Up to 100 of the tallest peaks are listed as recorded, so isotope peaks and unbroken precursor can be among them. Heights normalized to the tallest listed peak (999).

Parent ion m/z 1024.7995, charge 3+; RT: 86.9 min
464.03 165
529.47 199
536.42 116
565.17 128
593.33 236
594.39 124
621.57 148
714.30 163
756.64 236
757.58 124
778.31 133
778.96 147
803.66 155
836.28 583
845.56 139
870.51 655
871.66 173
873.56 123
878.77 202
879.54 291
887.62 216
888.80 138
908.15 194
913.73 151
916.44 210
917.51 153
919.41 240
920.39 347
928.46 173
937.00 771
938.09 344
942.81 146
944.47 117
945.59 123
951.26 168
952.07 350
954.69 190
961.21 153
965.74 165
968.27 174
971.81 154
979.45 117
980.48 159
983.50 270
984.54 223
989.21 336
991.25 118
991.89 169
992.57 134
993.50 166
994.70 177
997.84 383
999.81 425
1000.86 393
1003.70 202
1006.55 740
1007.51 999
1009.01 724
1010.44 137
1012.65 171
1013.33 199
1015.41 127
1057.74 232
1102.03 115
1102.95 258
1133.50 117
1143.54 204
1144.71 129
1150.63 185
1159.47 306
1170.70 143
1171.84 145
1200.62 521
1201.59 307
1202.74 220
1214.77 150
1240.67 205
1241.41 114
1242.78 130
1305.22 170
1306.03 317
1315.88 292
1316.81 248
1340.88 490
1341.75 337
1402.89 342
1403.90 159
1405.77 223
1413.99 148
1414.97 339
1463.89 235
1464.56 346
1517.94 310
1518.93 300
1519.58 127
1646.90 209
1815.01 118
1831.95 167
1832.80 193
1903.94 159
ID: LTEDEVEKLMAGQ[-17.0265]EDSNGC[+57.0215]INYEAFVK
Confidence: moderate
Precursor neutral mass: 3071.377 Da
Fragment matches:
- b9^2+, 529.47
- y5, 593.33
- b13^2+, 714.30
- b14^2+, 778.96
- b15^2+, 836.28
- y7, 870.51
- y7 isotope, 871.66
- y15^2+, 878.77
- b17^2+, 937.00
- y17^2+, 942.81
- b8, 944.47
- b18^2+, 965.74
- y8, 983.50
- b20^2+, 1102.03
- y9, 1143.54
- y9 isotope, 1144.71
- b21^2+, 1159.47
- y10, 1200.62
- y10 isotope, 1201.59
- b22^2+, 1240.67
- b23^2+, 1305.22
- b24^2+, 1340.88
- b25^2+, 1413.99
- b26^2+, 1463.89

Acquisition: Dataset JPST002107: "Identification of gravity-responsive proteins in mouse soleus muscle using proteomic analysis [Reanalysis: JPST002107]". The origin of the sample is Mus musculus. Recorded for this sample: strain: C57BL/6J; material: soleus muscle; treatment: hypergravity. Protease used: trypsin. The data come from LTQ Orbitrap Elite. Fragment m/z values are accurate only to about 0.5.